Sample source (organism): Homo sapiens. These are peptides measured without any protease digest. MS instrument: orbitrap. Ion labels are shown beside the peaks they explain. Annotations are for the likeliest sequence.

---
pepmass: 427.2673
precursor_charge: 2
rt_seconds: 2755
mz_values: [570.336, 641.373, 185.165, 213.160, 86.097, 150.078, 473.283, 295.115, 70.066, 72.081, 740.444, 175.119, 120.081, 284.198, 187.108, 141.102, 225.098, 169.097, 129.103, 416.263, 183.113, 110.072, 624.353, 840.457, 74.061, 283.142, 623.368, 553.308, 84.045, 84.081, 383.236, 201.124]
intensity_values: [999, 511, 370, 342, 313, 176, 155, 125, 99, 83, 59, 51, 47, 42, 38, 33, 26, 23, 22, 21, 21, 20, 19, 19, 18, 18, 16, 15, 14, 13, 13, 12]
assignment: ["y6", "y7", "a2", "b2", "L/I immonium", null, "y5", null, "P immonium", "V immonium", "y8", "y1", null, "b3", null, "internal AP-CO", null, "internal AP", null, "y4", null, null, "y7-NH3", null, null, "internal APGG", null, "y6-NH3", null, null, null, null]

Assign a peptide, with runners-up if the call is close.
IVAPGGALR, probability 99%